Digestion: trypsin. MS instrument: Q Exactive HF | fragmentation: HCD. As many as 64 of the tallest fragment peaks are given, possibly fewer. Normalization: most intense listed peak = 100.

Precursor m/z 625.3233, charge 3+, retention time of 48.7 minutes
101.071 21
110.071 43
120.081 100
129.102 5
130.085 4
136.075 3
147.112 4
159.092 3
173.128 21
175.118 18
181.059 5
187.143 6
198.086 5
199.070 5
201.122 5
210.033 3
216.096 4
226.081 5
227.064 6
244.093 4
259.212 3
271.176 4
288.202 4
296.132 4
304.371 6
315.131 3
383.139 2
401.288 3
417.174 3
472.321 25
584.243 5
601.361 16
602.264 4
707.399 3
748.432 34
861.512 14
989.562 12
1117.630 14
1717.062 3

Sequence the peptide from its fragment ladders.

With a charge of 3+, the precursor at m/z 625.3233 amounts to 1872.948 Da as a neutral molecule.

In the y series, reading runs from the C-terminus and begins at water plus a proton (19.018):
y1 175.118: +156.100 = R
y2 288.202: +113.084 = L/I
y3 401.288: +113.086 = L/I
y4 472.321: +71.033 = A
y5 601.361: +129.040 = E
y6 748.432: +147.071 = F
y7 861.512: +113.080 = L/I
y8 989.562: +128.050 = Q
y9 1117.630: +128.068 = Q
From the end of the y ladder to the whole peptide (MH+): 756.33 = a stretch that the mass alone does not identify

Here is the b series, read from the N-terminus and starting from a proton (1.007):
b2 244.093: +243.086 = a gap (could be D + Q, or E + N, or G + W, in either order)
b3 315.131: +71.038 = A

b 315.131 plus y 1117.630 differs from the neutral mass plus two protons by 442.20 = a stretch that the mass alone does not identify

Reading, N- to C-terminus: (243.086 Da)A(442.20 Da)QQLFEALLR (unresolved stretches are given as masses). Leu and Ile weigh the same, so both are written L.

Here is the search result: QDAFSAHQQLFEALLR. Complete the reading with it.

- QD: calculated 243.086, observed 243.086
- FSAH: calculated 442.196, observed 442.20
The whole peptide comes to 1872.948 Da, against 1872.948 measured.

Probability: 0.99
Assignments: [(175.118, "y1"), (288.202, "y2"), (401.288, "y3"), (472.321, "y4"), (601.361, "y5"), (748.432, "y6"), (861.512, "y7"), (989.562, "y8"), (1117.630, "y9"), (244.093, "b2"), (315.131, "b3"), (271.176, "y2-NH3"), (226.081, "b2-H2O"), (227.064, "b2-NH3"), (602.264, "b6-H2O"), (101.071, "a1"), (216.096, "a2"), (296.132, "SAH internal"), (110.071, "immonium H"), (120.081, "immonium F")]